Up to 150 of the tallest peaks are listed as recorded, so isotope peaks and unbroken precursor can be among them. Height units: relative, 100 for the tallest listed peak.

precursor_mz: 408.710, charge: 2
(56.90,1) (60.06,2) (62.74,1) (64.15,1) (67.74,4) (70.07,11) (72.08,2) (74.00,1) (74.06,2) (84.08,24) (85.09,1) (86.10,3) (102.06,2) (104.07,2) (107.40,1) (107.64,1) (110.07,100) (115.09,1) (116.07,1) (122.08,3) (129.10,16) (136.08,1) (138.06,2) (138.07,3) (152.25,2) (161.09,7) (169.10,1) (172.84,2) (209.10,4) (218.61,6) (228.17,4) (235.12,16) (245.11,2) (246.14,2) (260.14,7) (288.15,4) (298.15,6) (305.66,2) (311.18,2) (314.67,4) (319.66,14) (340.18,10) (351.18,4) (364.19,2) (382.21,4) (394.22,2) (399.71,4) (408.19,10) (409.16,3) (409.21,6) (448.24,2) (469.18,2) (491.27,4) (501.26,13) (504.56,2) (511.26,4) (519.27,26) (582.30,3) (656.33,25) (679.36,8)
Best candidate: HPAAAAHAA
Reliability: 99%
Next best: nothing close
PTMs: none
Molecular formula: C35H53N13O10
Monoisotopic mass: 815.4038 Da
Matched intensity: 69%
Cleavages seen: 7 of 8
From protein: Oligodendrocyte transcription factor 2 (OLIG2, Q13516)
Residues: 204-212
Protein's organism: Homo sapiens
Precursor neutral mass: 815.405 Da
Fragment matches: 161.09 is y2 | 298.15 is y3 | 511.26 is y6 | 582.30 is y7 | 679.36 is y8 | 340.18 is y8^2 | 235.12 is b2 | 448.24 is b5 | 519.27 is b6 | 260.14 is b6^2 | 656.33 is b7 | 364.19 is b8^2 | 351.18 is y4-H2O | 288.15 is b3-H2O | 501.26 is b6-H2O | 319.66 is b7-H2O^2 | 491.27 is a6 | 399.71 is precursor-H2O^2 | 169.10 is int PA | 209.10 is int AH | 382.21 is int PAAAA | 70.07 is Imm-P | 110.07 is Imm-H

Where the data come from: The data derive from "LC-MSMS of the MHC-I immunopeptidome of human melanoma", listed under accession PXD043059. The material is from Homo sapiens. Recorded for this sample: extract: MHC class I immunoprecipitated peptides. The peptides went into the measurement without being digested by a protease. Measurements were performed with orbitrap as the instrument.